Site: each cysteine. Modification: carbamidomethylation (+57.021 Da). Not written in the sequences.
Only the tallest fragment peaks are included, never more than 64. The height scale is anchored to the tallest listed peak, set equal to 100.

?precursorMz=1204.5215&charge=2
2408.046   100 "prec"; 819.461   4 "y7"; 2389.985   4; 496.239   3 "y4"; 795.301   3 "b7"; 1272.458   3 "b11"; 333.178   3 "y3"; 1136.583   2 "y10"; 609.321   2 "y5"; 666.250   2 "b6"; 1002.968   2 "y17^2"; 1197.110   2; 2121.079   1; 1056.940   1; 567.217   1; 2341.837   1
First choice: AGCDYVETCDTPGYPIIYGEK (good)
PTMs: only the fixed ones
Elemental formula: C105H154N24O37S2
Mass error: -2.6 ppm
Backbone bonds with an ion: 8 of 20
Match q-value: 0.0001
Protein: Acetylornithine deacetylase/Succinyl-diaminopimelate desuccinylase (SAMN05444388_101585, A0A1M5GVP2)
Location: 52-72
Protein's organism: Flavobacterium johnsoniae

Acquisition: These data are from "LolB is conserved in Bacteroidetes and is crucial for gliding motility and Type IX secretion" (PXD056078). Biological source: Flavobacterium johnsoniae. The peptides come from proteins digested with trypsin. Data acquired on timsTOF Pro.